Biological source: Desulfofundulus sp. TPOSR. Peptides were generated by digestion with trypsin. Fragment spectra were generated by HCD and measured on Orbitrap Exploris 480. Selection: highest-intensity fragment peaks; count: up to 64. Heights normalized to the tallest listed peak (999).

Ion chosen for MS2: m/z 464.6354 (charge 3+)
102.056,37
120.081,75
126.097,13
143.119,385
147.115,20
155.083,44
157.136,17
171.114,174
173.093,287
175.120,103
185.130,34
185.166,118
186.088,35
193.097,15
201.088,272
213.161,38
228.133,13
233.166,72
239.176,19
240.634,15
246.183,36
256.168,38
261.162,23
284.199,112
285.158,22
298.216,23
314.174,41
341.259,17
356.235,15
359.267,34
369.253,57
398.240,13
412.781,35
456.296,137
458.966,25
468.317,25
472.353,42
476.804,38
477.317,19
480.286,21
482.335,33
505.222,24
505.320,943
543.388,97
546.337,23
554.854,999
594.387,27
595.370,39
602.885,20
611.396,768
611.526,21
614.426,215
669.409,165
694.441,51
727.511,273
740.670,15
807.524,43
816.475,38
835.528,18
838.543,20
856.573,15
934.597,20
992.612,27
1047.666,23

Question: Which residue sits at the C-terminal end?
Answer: The residue is arginine (R).

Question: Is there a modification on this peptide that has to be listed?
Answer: No modifications to list.

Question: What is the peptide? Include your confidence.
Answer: GLLVGQLVRPLAR 99%

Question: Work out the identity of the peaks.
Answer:
a2: 143.119
internal-LA-CO: 157.136
b2: 171.114
y1: 175.120
internal-LA: 185.130
internal-LV-CO: 185.166
internal-GQ: 186.088
internal-LV: 213.161
b3: 284.199
internal-VGQ: 285.158
y6++: 356.235
internal-LVGQ: 398.240
y7++: 412.781
y4: 456.296
y8++: 476.804
y9++: 505.320
y10-NH3++: 546.337
y10++: 554.854
y5-NH3: 595.370
y11-NH3++: 602.885
y11++: 611.396
y6-NH3: 694.441
y7-NH3: 807.524
y9-NH3: 992.612

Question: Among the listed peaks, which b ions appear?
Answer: b2 and b3.

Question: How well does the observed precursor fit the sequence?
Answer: Referenced to the computed m/z of 464.6330, the error is +5.1 ppm.

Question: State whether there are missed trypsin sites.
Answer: No missed sites.

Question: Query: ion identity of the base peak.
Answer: Assignment for m/z 554.854: y10++, i.e. the last 10 residues (VGQLVRPLAR), charge 2+.